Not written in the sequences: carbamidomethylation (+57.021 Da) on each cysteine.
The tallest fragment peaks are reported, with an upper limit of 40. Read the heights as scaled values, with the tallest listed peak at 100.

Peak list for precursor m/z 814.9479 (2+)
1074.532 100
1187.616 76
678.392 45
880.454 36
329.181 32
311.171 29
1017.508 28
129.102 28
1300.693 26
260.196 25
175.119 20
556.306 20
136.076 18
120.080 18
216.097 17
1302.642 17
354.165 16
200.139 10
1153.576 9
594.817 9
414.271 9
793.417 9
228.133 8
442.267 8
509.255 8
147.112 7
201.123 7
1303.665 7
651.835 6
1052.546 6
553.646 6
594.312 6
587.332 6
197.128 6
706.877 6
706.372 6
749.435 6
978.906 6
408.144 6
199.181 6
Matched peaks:
| m/z | ion |
|---|---|
| 136.076 | immonium Y |
| 175.119 | y1 |
| 201.123 | b2 |
| 216.097 | int. SQ |
| 311.171 | b3-18 |
| 329.181 | b3 |
| 414.271 | a4 |
| 442.267 | b4 |
| 509.255 | y8^2 |
| 594.312 | y10^2 |
| 594.817 | y10^2 isotope |
| 678.392 | y5 |
| 706.372 | y12-17^2 |
| 706.877 | y12-17^2 isotope |
| 749.435 | b7 |
| 793.417 | y6 |
| 880.454 | y7 |
| 1017.508 | y8 |
| 1074.532 | y9 |
| 1187.616 | y10 |
| 1300.693 | y11 |
What it could be:
1. LSQILGHSDQLYVR (90%)
Chemical formula: C72H117N21O22 | Theoretical neutral mass: 1627.8682 Da | Precursor error: +8.0 ppm | Intensity explained: 70% | Bonds covered: 9 of 13 | Stretches of unproven order: L1-S2, Q10-V13

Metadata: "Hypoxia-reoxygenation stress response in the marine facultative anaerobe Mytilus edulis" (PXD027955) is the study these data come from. Origin (species): Mytilus edulis. Recorded for this sample: material: digestive gland mitochondria; extract: phosphoprotein enrichment; treatment: normoxic control. The protease here was trypsin. Instrument = Q Exactive.